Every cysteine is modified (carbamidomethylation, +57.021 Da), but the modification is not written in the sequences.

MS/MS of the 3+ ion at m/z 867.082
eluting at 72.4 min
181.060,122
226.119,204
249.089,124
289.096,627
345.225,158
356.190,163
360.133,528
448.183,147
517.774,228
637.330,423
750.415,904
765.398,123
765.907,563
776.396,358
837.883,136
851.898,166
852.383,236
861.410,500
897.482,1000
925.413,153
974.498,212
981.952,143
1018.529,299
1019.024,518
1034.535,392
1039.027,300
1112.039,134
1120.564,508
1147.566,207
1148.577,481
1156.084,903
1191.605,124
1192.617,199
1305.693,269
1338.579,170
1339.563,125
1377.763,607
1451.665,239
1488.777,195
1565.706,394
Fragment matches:
345.225  y3
637.330  y5
750.415  y6
897.482  y7
1034.535  y8
517.774  y8++
1148.577  y9
974.498  y16++
1039.027  y17++
1120.564  y18++
1156.084  y19++
289.096  b2
360.133  b3
1338.579  b11
1451.665  b12
1565.706  b13
851.898  b14++
925.413  b15++
981.952  b16++
1112.039  y18-NH3++
1147.566  y19-NH3++
861.410  p-NH3+++
Peptide call: CQAYESNRESLLNHFLYEVAR
Confidence: 99%
Modified residues: only the fixed ones
Calculated mass: 2598.2285 Da
Cleavages seen: 11 of 20
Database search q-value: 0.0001
Taxon: Homo sapiens
Stretches of unproven order: C1-Q2, S6-L11, Y17-E18, V19-R21

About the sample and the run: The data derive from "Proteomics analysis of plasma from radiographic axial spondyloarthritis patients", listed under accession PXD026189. Species: Homo sapiens. Sample conditions: material: depleted plasma; treatment: adalimumab; clinical group: axial spondyloarthritis, responder. Digest: trypsin. Analysis was carried out on Q Exactive HF.